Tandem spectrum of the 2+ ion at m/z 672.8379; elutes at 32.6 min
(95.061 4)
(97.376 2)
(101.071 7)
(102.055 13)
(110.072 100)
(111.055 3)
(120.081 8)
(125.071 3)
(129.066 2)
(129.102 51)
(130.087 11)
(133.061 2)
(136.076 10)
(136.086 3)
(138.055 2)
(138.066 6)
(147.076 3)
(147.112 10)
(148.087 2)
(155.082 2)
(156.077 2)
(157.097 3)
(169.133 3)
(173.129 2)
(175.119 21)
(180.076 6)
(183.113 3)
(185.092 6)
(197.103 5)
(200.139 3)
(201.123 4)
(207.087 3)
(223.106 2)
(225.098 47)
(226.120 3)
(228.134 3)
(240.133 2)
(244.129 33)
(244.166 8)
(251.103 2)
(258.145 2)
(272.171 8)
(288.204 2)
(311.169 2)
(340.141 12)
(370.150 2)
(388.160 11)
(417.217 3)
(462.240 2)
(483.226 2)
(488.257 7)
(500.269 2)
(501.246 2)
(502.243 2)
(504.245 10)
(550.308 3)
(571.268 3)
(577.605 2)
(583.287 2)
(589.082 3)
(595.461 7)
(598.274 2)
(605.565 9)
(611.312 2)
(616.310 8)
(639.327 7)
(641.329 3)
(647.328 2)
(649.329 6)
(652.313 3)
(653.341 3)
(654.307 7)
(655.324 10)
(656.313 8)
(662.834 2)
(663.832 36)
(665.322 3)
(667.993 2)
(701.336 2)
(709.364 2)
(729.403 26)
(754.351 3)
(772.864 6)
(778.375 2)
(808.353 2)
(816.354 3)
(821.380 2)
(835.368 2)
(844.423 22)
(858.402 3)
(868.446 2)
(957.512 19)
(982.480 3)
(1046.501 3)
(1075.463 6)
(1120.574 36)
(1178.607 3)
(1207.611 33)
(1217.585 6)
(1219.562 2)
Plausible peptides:
  HSYIDLQAGGGAR (prob. 0.99)
Modified residues: none
Monoisotopic mass: 1343.6582 Da
Precursor error: +2.3 ppm
Cleavages seen: 9 of 12
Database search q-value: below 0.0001
From protein: Protein FAM171A2 (FAM171A2, A8MVW0)
Precursor neutral mass: 1343.661 Da
Fragment matches:
110.07,Imm-H
225.10,b2
1120.57,y11
663.83,p-H2O++
1207.61,y12
729.40,y8
844.42,y9
175.12,y1
957.51,y10
388.16,b3
136.08,Imm-Y
616.31,y7
488.26,y6
101.07,Imm-Q
197.10,a2
417.22,y5
207.09,b2-H2O
129.07,int(AG)
251.10,int(SY)
370.15,b3-H2O
501.25,b4
483.23,b4-H2O
223.11,int(SY-CO)

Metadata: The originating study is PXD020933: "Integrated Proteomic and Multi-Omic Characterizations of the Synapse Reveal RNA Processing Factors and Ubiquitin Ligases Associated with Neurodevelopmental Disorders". The study covers Homo sapiens and Mus musculus. Sample details: strain: hiPSC-derived induced neurons; material: induced neurons; time: 3 weeks; extract: postsynaptic density fraction. Proteolysis: trypsin. These are HCD spectra acquired on Q Exactive.